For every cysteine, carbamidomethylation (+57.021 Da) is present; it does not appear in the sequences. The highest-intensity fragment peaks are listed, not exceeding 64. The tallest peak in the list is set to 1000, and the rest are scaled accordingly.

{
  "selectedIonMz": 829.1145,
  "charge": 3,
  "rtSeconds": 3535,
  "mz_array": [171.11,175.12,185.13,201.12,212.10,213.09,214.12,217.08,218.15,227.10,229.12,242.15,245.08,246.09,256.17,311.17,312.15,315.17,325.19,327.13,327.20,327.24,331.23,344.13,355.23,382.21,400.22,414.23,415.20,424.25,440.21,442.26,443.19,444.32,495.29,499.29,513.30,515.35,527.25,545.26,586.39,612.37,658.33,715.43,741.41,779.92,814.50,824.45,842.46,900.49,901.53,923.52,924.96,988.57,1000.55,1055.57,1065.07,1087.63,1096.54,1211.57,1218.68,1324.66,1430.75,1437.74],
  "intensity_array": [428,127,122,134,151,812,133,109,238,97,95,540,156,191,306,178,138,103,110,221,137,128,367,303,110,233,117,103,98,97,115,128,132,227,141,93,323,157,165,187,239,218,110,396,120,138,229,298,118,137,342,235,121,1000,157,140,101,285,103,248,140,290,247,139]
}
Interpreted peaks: 218.15 y2 +AK; 331.23 y3 +L; 444.32 y4 +I; 515.35 y5 +A; 586.39 y6 +A; 715.43 y7 +E; 814.50 y8 +V; 901.53 y9 +S; 988.57 y10 +S; 1087.63 y11 +V; 1218.68 y12 +M; 1430.75 y14 +PD; 171.11 b2 +VA; 242.15 b3 +A; 355.23 b4 +L; 442.26 b5 +S; 513.30 b6 +A; 612.37 b7 +V; 741.41 b8 +E; 842.46 b9 +T; 1055.57 b11 +VN; 201.12 y2-NH3; 424.25 b5-H2O; 495.29 b6-H2O; 824.45 b9-H2O; 923.52 b10-H2O; 327.24 a4; 185.13 internal AL; 212.10 internal NP; 213.09 internal PD; 214.12 internal VN; 229.12 internal VE; 256.17 internal AAL; 311.17 internal VNP; 315.17 internal TVN; 327.13 internal NPD; 344.13 internal PDM; 443.19 internal PDMV
Peptide: VAALSAVETVNPDMVSSVEAAILAK
Est. probability: 0.99
Not ruled out: none close
Theoretical neutral mass: 2484.3145 Da; Precursor error: +2.9 ppm; Matched intensity: 72%; Cleavages seen: 20 of 24

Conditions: Protease for the digest: trypsin. Setup: Q Exactive, HCD.